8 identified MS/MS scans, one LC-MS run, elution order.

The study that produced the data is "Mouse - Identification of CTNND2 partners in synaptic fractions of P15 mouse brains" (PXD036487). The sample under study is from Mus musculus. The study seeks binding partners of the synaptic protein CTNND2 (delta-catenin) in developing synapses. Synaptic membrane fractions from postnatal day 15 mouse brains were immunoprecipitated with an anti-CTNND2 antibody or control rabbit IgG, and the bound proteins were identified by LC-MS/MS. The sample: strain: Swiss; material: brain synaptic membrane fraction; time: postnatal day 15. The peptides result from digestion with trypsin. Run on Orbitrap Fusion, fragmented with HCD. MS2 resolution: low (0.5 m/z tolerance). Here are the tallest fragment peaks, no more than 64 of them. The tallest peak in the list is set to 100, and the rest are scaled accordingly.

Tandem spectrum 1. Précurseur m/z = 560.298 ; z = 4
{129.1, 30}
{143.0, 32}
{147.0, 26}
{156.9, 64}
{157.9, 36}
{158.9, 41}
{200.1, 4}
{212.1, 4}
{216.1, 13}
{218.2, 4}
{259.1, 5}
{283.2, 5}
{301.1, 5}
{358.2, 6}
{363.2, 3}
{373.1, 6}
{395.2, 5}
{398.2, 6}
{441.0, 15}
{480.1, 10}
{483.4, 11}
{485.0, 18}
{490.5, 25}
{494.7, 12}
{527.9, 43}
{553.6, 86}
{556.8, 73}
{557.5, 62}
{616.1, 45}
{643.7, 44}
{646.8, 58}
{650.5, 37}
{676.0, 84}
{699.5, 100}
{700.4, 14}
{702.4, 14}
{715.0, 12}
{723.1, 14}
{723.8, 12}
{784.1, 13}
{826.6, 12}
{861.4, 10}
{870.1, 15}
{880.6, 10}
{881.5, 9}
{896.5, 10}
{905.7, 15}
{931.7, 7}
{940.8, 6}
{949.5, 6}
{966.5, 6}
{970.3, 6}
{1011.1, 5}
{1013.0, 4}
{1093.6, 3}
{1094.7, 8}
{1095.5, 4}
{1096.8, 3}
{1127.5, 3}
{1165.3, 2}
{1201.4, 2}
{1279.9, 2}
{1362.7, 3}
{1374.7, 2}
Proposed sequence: AAASGAAGDKDTKDVSGPKPGPLK
Certainty: almost certain
Not ruled out: -
Mods: none
Monoisotopic mass: 2237.1652 Da
Bond coverage: 12 of 23
Peaks accounted for: 129.1 = y1-H2O | 143.0 = b2 | 147.0 = y1 | 283.2 = b4-H2O | 301.1 = b4 | 358.2 = b5 | 441.0 = y9^2+ | 490.5 = y10^2+ | 646.8 = y20^3+ | 676.0 = y21^3+ | 699.5 = y22^3+ | 723.8 = b16^2+ | 784.1 = y15^2+ | 861.4 = y17-NH3^2+ or y17-H2O^2+ | 870.1 = y17^2+ | 880.6 = y9 | 896.5 = y18-H2O^2+ | 905.7 = y18^2+ | 1013.0 = y21^2+ | 1094.7 = y11 | 1095.5 = y11 iso1 | 1127.5 = b13-NH3

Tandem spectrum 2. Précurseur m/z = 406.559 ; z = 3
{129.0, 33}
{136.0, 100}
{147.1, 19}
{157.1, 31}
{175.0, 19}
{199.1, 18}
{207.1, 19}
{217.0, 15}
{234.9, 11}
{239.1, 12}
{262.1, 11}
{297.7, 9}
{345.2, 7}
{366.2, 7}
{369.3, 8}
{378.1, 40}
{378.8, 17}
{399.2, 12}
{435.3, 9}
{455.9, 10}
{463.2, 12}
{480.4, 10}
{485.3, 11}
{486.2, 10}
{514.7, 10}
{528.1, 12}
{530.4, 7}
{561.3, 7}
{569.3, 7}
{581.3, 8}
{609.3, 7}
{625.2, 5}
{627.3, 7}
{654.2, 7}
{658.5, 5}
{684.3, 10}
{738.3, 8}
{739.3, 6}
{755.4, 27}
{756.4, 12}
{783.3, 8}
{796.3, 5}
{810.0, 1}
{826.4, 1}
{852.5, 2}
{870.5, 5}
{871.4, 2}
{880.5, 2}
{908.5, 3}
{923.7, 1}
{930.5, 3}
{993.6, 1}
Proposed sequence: YALDPNRQIK
Certainty: almost certain
Not ruled out: -
Mods: none
Monoisotopic mass: 1216.6564 Da
Bond coverage: 6 of 9
Peaks accounted for: 129.0 = y1-H2O | 136.0 = Y immonium | 147.1 = y1 | 207.1 = a2 | 217.0 = b2-H2O | 234.9 = b2 | 378.1 = y6^2+ | 463.2 = b4 | 528.1 = y9^2+ | 658.5 = y5 | 755.4 = y6 | 756.4 = y6 iso1 | 870.5 = y7 | 871.4 = y7 iso1

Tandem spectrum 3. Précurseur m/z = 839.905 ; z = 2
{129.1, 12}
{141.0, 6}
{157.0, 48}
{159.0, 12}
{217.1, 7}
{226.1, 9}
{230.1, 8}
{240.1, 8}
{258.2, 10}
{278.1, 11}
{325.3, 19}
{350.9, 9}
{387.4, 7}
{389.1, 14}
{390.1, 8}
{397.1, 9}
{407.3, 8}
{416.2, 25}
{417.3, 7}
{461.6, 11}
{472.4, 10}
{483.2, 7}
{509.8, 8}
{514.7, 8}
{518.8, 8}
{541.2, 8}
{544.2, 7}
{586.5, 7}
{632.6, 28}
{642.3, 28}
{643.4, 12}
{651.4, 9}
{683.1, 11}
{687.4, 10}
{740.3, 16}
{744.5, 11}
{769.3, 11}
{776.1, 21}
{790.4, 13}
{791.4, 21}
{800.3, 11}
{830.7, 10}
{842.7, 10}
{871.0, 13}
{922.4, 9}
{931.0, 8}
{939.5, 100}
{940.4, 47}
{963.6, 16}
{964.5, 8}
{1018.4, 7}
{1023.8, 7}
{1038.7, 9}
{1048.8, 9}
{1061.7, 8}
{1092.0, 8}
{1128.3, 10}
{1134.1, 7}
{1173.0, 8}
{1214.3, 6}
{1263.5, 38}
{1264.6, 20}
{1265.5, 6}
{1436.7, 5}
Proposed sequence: ASEQPQVPAEPGPESR
Certainty: highly likely
Not ruled out: -
Mods: none
Monoisotopic mass: 1677.7958 Da
Bond coverage: 4 of 15
Peaks accounted for: 141.0 = b2-H2O | 157.0 = y1-H2O | 159.0 = b2 | 416.2 = b4 | 417.3 = b4 iso1 | 632.6 = y12^2+ | 642.3 = y6 | 643.4 = y6 iso1 | 687.4 = y13-H2O^2+ | 740.3 = b7 | 830.7 = p-H2O^2+ | 922.4 = y9-NH3 | 939.5 = y9 | 940.4 = y9 iso1 | 1263.5 = y12 | 1264.6 = y12 iso1

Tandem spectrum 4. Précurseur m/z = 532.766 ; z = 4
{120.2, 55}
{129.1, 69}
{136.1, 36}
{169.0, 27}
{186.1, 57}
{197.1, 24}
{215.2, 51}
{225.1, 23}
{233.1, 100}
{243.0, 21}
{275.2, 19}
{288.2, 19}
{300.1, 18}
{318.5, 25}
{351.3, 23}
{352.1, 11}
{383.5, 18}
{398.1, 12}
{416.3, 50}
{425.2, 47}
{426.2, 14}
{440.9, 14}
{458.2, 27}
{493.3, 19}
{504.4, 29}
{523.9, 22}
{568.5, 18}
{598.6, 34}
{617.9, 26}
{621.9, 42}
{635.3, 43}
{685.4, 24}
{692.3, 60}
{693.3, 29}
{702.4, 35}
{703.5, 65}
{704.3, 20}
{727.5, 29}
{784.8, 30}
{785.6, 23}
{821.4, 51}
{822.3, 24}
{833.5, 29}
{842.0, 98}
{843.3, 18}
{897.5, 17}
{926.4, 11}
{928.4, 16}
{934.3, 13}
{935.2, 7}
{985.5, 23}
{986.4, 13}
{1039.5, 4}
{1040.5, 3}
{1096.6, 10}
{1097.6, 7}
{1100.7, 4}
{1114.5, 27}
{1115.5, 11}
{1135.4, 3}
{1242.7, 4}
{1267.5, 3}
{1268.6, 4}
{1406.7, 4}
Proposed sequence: FLGQNYYKEGPEGNDIRK
Certainty: almost certain
Not ruled out: -
Mods: none
Monoisotopic mass: 2127.0385 Da
Bond coverage: 10 of 17
Peaks accounted for: 120.2 = F immonium | 129.1 = y1-H2O | 136.1 = Y immonium | 233.1 = a2 | 243.0 = b2-H2O | 300.1 = b3-H2O | 416.3 = y3 | 493.3 = y9^2+ | 523.9 = y13^3+ | 621.9 = y11^2+ | 685.4 = y6-NH3 | 702.4 = y6 | 703.5 = y12^2+ | 784.8 = y13^2+ | 842.0 = y14^2+ | 928.4 = y8 | 934.3 = y16^2+ | 985.5 = y9 | 986.4 = y9 iso1 | 1114.5 = y10 | 1115.5 = y10 iso1 | 1242.7 = y11

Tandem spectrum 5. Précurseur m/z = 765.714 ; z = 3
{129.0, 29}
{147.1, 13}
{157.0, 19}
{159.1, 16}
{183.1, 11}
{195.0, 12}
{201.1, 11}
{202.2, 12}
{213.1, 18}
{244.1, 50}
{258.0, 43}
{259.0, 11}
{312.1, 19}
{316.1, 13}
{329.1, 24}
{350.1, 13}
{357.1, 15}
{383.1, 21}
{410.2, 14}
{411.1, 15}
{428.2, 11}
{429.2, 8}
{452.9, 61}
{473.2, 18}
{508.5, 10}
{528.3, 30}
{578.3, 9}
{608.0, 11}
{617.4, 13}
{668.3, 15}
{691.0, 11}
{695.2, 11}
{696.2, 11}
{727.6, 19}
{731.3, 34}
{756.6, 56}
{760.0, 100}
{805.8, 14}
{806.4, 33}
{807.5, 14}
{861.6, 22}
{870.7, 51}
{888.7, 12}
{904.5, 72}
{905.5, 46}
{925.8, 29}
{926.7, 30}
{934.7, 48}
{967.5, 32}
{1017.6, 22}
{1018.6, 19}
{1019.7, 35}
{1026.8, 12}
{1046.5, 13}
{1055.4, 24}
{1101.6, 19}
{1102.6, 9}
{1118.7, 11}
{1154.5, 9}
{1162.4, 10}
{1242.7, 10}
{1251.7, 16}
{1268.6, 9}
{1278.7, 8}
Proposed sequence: QEAVQEVSFDEEPGPPRGVPK
Certainty: almost certain
Not ruled out: -
Mods: none
Monoisotopic mass: 2294.1179 Da
Bond coverage: 8 of 20
Peaks accounted for: 147.1 = y1 | 244.1 = y2 | 258.0 = b2 | 312.1 = b3-NH3 | 329.1 = b3 | 410.2 = b4-H2O | 428.2 = b4 | 452.9 = y9^2+ | 668.3 = b6-NH3 | 696.2 = b12^2+ | 756.6 = y14^2+ | 760.0 = p-H2O^3+ | 805.8 = y15^2+ | 861.6 = y16-H2O^2+ or b16-H2O^2+ | 870.7 = y16^2+ or b16^2+ | 904.5 = y9 | 905.5 = y9 iso1 | 934.7 = y17^2+ | 1017.6 = b19-H2O^2+ | 1019.7 = y19^2+ | 1026.8 = b19^2+

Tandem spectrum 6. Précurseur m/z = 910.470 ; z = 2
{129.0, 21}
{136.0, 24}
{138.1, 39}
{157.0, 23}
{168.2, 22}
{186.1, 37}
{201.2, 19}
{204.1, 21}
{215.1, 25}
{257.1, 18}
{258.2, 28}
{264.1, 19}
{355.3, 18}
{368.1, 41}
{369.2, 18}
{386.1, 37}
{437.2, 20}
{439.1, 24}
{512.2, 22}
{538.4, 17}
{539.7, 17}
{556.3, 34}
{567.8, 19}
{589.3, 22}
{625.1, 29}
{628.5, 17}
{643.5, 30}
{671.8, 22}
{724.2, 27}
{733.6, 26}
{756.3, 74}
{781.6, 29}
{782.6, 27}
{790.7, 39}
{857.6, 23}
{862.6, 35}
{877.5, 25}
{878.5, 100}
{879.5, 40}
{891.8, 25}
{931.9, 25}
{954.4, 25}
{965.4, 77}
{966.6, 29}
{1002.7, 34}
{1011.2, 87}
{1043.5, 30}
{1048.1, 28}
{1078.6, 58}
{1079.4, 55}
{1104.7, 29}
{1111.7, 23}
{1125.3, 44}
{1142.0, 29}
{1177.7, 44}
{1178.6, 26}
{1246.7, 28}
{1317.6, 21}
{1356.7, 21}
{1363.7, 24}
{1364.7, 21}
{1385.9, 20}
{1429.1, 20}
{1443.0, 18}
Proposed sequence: EQQAWVISPPQPSPQK
Certainty: almost certain
Not ruled out: -
Mods: none
Monoisotopic mass: 1818.9264 Da
Bond coverage: 8 of 15
Peaks accounted for: 258.2 = b2 | 368.1 = b3-H2O | 386.1 = b3 | 439.1 = b4-H2O | 556.3 = y5 | 589.3 = y11^2+ | 878.5 = y8 | 879.5 = y8 iso1 | 965.4 = y9 | 1078.6 = y10 | 1177.7 = y11 | 1178.6 = y11 iso1 | 1246.7 = b11-H2O | 1363.7 = y12 | 1364.7 = y12 iso1

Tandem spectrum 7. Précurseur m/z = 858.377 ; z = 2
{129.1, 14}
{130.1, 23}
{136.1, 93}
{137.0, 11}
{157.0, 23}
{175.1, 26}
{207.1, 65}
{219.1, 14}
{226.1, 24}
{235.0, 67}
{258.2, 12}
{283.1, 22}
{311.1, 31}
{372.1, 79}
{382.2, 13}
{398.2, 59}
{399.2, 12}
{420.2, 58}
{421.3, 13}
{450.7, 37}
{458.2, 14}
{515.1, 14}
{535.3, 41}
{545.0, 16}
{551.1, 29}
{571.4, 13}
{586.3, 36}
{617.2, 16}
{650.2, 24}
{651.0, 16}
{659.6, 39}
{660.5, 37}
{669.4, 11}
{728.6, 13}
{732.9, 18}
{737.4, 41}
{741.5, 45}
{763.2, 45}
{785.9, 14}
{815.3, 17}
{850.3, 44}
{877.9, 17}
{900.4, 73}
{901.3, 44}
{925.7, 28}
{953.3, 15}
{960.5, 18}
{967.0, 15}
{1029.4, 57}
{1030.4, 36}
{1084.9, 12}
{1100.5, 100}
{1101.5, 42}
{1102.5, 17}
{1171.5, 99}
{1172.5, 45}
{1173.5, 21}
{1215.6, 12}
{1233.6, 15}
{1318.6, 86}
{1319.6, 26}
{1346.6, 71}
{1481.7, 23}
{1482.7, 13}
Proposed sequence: SFYFAAEHLDDMNR
Certainty: almost certain
Not ruled out: -
Mods: none
Monoisotopic mass: 1714.7410 Da
Bond coverage: 11 of 13
Peaks accounted for: 136.1 = Y immonium | 175.1 = y1 | 207.1 = a2 | 235.0 = b2 | 398.2 = b3 | 399.2 = b3 iso1 | 420.2 = y3 | 421.3 = y3 iso1 | 450.7 = y7^2+ | 515.1 = y8^2+ | 535.3 = y4 | 551.1 = y9^2+ | 586.3 = y10^2+ | 650.2 = y5 | 669.4 = b6-H2O | 741.5 = y12^2+ | 763.2 = y6 | 850.3 = p-NH3^2+ | 900.4 = y7 | 901.3 = y7 iso1 | 953.3 = b8 | 1029.4 = y8 | 1030.4 = y8 iso1 | 1100.5 = y9 | 1101.5 = y9 iso1 | 1171.5 = y10 | 1172.5 = y10 iso1 | 1318.6 = y11 | 1319.6 = y11 iso1 | 1481.7 = y12 | 1482.7 = y12 iso1

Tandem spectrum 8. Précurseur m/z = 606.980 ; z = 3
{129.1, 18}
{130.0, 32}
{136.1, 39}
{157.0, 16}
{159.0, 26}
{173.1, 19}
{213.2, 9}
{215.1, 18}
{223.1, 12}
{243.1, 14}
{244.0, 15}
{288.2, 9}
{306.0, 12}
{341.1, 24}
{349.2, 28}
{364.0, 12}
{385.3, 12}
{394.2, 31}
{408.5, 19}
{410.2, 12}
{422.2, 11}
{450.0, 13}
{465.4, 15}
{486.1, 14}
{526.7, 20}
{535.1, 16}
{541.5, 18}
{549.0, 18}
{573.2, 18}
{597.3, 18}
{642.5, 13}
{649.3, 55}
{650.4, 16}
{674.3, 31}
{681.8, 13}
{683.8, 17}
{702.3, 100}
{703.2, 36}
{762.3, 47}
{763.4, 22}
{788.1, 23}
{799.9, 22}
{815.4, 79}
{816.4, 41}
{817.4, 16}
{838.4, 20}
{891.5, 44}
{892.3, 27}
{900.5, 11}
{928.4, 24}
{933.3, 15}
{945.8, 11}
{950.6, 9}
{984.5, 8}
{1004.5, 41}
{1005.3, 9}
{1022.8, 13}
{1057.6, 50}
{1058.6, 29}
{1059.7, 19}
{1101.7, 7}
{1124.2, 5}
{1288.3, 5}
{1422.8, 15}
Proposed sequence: MRIGDEILEINGETTK
Certainty: almost certain
Not ruled out: -
Mods: none
Monoisotopic mass: 1817.9193 Da
Bond coverage: 10 of 15
Peaks accounted for: 129.1 = y1-H2O | 130.0 = y1-NH3 | 288.2 = b2 | 349.2 = y3 | 408.5 = b7^2+ | 535.1 = y5 | 573.2 = b5 | 649.3 = y6 | 650.4 = y6 iso1 | 674.3 = a6 | 681.8 = y12^2+ | 702.3 = b6 | 703.2 = b6 iso1 | 762.3 = y7 | 763.4 = y7 iso1 | 815.4 = b7 | 816.4 = b7 iso1 | 891.5 = y8 | 892.3 = y8 iso1 | 928.4 = b8 | 1004.5 = y9 | 1005.3 = y9 iso1 | 1057.6 = b9 | 1058.6 = b9 iso1